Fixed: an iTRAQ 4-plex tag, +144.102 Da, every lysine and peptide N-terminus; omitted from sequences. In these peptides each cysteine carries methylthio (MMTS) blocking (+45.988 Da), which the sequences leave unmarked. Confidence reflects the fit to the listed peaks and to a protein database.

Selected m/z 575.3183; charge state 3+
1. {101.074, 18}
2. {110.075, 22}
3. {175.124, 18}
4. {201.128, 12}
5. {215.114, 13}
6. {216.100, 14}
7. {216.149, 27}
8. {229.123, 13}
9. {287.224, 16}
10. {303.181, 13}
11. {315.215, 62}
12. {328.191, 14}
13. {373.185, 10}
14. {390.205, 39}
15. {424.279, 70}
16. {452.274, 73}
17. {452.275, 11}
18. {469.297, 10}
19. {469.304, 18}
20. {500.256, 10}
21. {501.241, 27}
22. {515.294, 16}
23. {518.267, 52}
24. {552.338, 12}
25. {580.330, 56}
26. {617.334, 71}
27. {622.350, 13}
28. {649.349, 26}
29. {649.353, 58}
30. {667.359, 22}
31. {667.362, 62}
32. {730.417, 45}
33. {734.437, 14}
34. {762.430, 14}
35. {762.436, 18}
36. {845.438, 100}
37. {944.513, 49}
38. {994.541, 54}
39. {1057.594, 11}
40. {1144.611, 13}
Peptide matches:
* AVHQSLVDIVQSAGR, 99%
Modifications: only the fixed ones
Formula: C71[13C]3H126N23[15N]O23
Calculated mass: 1722.9499 Da
Precursor error: -9.7 ppm
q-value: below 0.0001
Protein match: Sulfite reductase [NADPH] flavoprotein alpha-component (DN052_11835, A0A2W1K3P6)
Protein positions: 551-565
Taxon: Acidithiobacillus ferrooxidans
Identified fragments: 303.181: y3; 390.205: y4; 518.267: y5; 617.334: y6; 730.417: y7; 845.438: y8; 944.513: y9; 1057.594: y10; 216.149: b1; 315.215: b2; 452.274: b3; 580.330: b4; 667.362: b5; 994.541: b8; 215.114: y2-NH3; 373.185: y4-NH3; 500.256: y5-H2O; 501.241: y5-NH3; 649.353: b5-H2O; 762.436: b6-H2O; 424.279: a3; 552.338: a4

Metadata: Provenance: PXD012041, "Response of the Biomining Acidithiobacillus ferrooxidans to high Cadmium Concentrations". Sample origin: Acidithiobacillus ferrooxidans ATCC 53993. Sample conditions: strain: ATCC 53993; material: cells; itraq mix: control (114), adapted to 100 mM CdSO4 (115), 60 min shock in 75 mM CdSO4 (116). The enzyme used for digestion was trypsin. Instrument of acquisition: TripleTOF 5600.